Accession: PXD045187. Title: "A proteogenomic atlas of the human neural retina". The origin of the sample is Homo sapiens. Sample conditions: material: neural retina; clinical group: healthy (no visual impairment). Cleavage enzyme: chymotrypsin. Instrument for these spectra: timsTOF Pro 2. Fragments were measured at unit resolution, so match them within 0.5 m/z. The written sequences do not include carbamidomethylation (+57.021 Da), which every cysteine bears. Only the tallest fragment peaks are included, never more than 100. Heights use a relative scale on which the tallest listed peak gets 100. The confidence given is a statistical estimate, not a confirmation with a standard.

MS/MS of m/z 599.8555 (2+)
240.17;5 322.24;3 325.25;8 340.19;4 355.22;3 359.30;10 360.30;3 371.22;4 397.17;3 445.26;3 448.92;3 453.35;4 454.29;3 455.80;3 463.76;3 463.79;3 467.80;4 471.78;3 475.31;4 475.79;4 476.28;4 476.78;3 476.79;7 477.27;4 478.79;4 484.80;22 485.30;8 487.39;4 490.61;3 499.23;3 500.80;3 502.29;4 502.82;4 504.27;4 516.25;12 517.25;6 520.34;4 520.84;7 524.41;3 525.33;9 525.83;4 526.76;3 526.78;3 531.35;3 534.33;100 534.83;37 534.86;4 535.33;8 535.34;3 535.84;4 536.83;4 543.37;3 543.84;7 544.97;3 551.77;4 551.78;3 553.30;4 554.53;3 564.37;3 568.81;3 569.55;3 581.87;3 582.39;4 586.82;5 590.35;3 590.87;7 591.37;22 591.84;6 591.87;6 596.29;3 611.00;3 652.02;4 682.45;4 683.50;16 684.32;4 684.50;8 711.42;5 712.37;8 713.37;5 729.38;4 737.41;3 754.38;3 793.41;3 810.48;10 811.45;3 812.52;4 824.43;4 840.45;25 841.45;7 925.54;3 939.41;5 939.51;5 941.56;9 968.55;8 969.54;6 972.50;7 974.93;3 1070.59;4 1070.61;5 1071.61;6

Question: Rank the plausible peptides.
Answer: KEEEPVKKVL, secure, 99%

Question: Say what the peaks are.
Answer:
b2-H2O+ 240.17
y3+ 359.30
y3+ iso1 360.30
b8++ 484.80
y4+ 487.39
b4-NH3+ 499.23
b4+ 516.25
b4+ iso1 517.25
b9-H2O++ 525.33
b9++ 534.33
b5-NH3+ 596.29
y6+ 683.50
b6+ 712.37
b6+ iso1 713.37
b7+ 840.45
b7+ iso1 841.45
y8+ 941.56
b8+ 968.55
b8+ iso1 969.54
y9+ 1070.61

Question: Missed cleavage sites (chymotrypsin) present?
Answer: Count: 0.